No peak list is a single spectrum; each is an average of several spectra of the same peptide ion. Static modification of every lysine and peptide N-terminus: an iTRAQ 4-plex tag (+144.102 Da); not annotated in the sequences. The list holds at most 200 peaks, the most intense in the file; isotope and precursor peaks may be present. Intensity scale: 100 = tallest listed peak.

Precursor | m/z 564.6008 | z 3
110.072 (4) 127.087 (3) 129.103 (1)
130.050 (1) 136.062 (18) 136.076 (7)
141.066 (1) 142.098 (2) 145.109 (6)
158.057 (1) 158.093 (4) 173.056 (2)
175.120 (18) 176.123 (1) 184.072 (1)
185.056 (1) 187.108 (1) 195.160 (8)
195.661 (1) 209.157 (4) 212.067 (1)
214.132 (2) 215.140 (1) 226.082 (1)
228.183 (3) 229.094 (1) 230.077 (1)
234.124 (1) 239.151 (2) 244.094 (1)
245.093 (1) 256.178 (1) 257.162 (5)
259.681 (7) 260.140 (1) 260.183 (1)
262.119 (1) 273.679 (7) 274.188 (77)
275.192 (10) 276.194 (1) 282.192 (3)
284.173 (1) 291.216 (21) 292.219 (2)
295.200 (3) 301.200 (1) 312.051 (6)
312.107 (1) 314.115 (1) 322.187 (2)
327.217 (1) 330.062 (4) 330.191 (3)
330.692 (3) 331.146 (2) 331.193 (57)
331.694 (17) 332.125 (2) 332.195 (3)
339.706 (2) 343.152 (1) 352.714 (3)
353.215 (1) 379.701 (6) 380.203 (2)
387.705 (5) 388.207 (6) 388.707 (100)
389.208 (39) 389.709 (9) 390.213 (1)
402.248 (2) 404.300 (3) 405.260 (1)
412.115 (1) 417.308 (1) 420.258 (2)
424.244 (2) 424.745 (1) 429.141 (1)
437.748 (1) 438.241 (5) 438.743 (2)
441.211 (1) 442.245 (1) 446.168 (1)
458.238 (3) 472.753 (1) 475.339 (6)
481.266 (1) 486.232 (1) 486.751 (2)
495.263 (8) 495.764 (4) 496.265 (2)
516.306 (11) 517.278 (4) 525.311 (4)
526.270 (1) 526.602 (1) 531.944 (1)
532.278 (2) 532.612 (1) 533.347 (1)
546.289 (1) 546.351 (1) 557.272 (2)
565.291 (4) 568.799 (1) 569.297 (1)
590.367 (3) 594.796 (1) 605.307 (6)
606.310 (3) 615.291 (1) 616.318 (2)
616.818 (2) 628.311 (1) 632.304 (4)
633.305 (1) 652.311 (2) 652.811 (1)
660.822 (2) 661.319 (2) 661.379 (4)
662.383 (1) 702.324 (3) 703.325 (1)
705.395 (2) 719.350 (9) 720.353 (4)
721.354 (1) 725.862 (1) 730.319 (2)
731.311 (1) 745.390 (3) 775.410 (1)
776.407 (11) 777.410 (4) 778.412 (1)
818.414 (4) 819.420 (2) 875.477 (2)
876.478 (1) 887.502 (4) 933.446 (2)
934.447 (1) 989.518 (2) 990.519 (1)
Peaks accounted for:
y(1)+: 175.12
y(2)+: 274.19
b(1)+: 417.31
b(1)++: 209.16
b(2)+: 546.35
b(2)++: 273.68
b(3)+: 661.38
b(3)++: 331.19
b(4)+: 776.41
b(4)++: 388.71
b(5)+: 875.48
b(5)++: 438.24
b(6)+: 989.52
b(6)++: 495.26
b(7)++: 568.80
y(1)-NH3+: 158.09
y(2)-H2O+: 256.18
y(2)-NH3+: 257.16
y(4)-H3PO4+: 458.24
y(5)-H3PO4+: 605.31
y(6)-H3PO4+: 719.35
y(7)-H3PO4+: 818.41
y(8)-H3PO4+: 933.45
b(3)-H2O++: 322.19
b(4)-H2O++: 379.70
b(6)-NH3++: 486.75
b(9)-H3PO4++: 660.82
precursor-H3PO4+++: 531.94
internal-NF-CO: 234.12
internal-NF: 262.12
intact tag: 145.11
y(1)+ 13C: 176.12
y(2)+ 13C: 275.19
y(2)+ 13C2: 276.19
b(3)++ 13C: 331.69
b(3)++ 13C2: 332.20
b(4)-H2O++ 13C: 380.20
b(4)++ 13C: 389.21
b(4)++ 13C2: 389.71
b(4)++ 13C3: 390.21
b(5)++ 13C: 438.74
b(6)++ 13C: 495.76
b(6)++ 13C2: 496.27
precursor-H3PO4+++ 13C: 532.28
precursor-H3PO4+++ 13C2: 532.61
b(7)++ 13C: 569.30
y(5)-H3PO4+ 13C: 606.31
b(9)-H3PO4++ 13C: 661.32
b(3)+ 13C: 662.38
y(6)-H3PO4+ 13C: 720.35
y(6)-H3PO4+ 13C2: 721.35
b(4)+ 13C: 777.41
b(4)+ 13C2: 778.41
y(7)-H3PO4+ 13C: 819.42
b(5)+ 13C: 876.48
y(8)-H3PO4+ 13C: 934.45
b(6)+ 13C: 990.52
Sequence: KEDDVNFS(ph)DVR
P(correct): 0.99
Mods: phosphorylation on S8; Cleavages seen: 9 of 10; Protein match: Uncharacterized protein PF3D7_1120000 (PF11_0207, Q8IIG7); Organism: Plasmodium falciparum; Residues the ladder does not order: S8-D9

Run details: Sample organism: Plasmodium falciparum. Fragment ions were generated by HCD.